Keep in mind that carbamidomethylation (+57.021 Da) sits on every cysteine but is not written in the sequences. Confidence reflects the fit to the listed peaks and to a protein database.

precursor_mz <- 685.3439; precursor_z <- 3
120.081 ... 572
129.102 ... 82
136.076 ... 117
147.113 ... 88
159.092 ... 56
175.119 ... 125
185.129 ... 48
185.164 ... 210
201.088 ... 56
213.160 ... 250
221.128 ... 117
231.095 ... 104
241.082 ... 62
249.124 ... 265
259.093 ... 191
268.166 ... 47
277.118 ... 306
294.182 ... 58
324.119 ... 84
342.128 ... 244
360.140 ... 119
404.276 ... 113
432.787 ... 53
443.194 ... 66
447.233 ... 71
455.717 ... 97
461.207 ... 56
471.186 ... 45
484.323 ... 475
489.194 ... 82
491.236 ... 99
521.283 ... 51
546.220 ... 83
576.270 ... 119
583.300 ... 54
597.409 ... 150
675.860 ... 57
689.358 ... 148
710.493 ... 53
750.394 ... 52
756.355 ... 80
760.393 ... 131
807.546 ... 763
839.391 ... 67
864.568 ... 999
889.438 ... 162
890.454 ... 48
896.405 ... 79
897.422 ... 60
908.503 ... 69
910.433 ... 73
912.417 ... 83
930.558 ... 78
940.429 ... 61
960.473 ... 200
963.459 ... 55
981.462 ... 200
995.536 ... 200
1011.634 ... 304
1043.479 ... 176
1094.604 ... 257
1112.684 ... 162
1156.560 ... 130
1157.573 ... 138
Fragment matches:
175.119: y1
447.233: y4
576.270: y5
689.358: y6
760.393: y7
839.391: b10
889.438: y8
910.433: b11
960.473: y9
963.459: b12-H2O
981.462: b12
Proposed sequence: PSSAGPSSPAAALAEALENSAR - probable
Mods: none | Molecular formula: C85H140N26O33 | Precursor error: +1.1 ppm | Explained intensity: 14% | Bond coverage: 10 of 21 | Observed mass: 2053.010 Da | Residues whose order the peaks leave open: P1-A10, N19-A21
Probably mixed in: EETFGPLLPVIR, 2+, precursor 685.89. Ions: b2 259.093, b3 360.140, y4 484.323, y5 597.409, y6 710.493, y7 807.546, y8 864.568, y9 1011.634, y10 1112.684

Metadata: The sample derives from Scophthalmus maximus. The sample: material: liver lipid droplets; time: 48 hours post-injection; treatment: PBS injection (control). Cleaved with trypsin. Fragmentation was carried out by HCD, with Q Exactive HF as the instrument.